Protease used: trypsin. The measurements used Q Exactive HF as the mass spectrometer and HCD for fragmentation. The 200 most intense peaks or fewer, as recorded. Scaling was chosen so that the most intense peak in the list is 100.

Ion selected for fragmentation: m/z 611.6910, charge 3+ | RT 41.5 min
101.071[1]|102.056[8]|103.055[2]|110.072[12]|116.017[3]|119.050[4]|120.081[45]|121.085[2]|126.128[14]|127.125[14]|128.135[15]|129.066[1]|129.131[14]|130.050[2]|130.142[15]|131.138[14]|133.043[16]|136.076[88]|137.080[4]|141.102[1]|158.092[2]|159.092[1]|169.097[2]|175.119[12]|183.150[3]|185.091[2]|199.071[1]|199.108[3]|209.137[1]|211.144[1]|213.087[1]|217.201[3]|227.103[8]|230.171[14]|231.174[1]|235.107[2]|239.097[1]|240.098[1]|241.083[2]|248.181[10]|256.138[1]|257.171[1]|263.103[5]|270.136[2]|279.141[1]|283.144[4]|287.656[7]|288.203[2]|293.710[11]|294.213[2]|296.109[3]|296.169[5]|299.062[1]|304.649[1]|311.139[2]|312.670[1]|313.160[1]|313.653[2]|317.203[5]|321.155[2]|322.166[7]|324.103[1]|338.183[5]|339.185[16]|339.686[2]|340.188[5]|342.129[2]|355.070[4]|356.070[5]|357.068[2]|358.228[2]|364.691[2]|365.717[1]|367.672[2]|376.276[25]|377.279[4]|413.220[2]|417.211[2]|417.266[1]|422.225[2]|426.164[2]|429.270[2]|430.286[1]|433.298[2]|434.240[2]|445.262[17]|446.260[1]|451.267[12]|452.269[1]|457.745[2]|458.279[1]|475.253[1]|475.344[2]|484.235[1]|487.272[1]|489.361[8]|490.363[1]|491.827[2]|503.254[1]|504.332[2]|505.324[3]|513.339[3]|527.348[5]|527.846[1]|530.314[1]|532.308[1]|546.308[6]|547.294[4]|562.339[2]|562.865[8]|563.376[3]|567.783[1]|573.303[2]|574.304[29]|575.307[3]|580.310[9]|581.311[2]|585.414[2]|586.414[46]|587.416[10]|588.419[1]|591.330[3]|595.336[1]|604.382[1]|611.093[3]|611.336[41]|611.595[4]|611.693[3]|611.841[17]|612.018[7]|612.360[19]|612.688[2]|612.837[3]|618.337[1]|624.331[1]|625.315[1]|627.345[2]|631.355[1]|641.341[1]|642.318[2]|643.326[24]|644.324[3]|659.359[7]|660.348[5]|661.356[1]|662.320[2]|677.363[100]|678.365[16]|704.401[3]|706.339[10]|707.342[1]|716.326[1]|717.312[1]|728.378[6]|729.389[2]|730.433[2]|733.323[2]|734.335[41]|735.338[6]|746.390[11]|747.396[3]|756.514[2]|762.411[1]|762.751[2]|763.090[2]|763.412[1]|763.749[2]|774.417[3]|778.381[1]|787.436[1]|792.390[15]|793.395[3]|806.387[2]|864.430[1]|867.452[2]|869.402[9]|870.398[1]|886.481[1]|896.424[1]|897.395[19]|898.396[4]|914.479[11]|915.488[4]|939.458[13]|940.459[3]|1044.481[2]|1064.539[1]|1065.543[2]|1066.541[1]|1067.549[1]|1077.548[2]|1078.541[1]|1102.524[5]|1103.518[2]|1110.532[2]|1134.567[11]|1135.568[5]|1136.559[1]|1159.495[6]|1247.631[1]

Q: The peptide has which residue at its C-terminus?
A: The residue is lysine (K).

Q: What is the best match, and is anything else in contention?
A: [TMT6plex]-QATESPAYGIPLK[TMT6plex] - 99%

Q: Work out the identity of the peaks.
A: 136.076 immonium Y, 586.414 y3, 376.276 y1, 128.135 reporter, 130.142 reporter, 126.128 reporter, 230.171 intact tag, 127.125 reporter, 129.131 reporter, 131.138 reporter, 1134.567 b9, 293.710 y3++, 746.390 b5, 914.479 b7, 587.416 y3 M+1, 102.056 immonium E, 489.361 y2, 659.359 b4, 728.378 b5-H2O, 1135.568 b9 M+1, 915.488 b7 M+1, 137.080 immonium Y M+1, 377.279 y1 M+1, 747.396 b5 M+1, 611.693 precursor+++, 294.213 y3++ M+1, 429.270 b2, 358.228 b1, 1077.548 b8, 756.514 y5, 530.314 b3, 231.174 intact tag M+1, 101.071 immonium Q, 886.481 a7, 588.419 y3 M+2, 490.363 y2 M+1, 641.341 b4-H2O
Likely also present: [TMT6plex]-SQEC[Carbamidomethyl]YFDPELYR, 3+, precursor 612.62. Ions: 175.119 y1, 338.183 y2, 445.262 b2, 451.267 y3, 574.304 b3, 580.310 y4, 677.363 y5, 734.335 b4, 792.390 y6, 897.395 b5, 939.458 y7, 1102.524 y8, 1159.495 b7